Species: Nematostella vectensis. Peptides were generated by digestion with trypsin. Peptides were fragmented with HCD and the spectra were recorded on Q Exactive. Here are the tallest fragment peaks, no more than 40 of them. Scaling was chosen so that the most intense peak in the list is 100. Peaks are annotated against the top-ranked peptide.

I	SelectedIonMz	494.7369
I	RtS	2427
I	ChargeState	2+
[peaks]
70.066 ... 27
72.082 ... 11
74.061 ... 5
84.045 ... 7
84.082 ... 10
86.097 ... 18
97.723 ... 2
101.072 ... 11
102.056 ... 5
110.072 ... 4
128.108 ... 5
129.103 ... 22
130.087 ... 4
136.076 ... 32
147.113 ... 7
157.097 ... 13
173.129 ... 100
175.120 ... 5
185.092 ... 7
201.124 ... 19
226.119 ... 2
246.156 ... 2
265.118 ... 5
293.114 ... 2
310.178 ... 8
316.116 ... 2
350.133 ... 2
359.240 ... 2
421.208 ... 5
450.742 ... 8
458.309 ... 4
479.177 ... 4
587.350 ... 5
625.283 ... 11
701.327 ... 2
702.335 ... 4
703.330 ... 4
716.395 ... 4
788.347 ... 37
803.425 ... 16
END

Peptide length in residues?
Residues: 8.

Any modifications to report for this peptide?
Nope.

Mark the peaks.
  147.11 y1 +K
  310.18 y2 +Y
  625.28 y5 +GEE
  788.35 y6 +Y
  201.12 b2 +TV
  421.21 b4 +YG
  129.10 y1-H2O
  130.09 y1-NH3
  74.06 a1
  173.13 a2
  265.12 int. EY-CO
  293.11 int. EY
  316.12 int. GEE
  350.13 int. YGE
  479.18 int. YGEE
  72.08 immonium V
  84.05 immonium E-H2O
  84.08 immonium K-NH3
  102.06 immonium E
  136.08 immonium Y

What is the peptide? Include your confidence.
TVYGEEYK
Confidence in the match: almost certain
Lower-ranked matches: none

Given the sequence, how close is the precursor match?
Theory gives m/z 494.7347; the error is then +4.4 ppm.

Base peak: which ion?
The signal at m/z 173.129 corresponds to a2, namely the first 2 residues (TV), charge 1+, minus CO.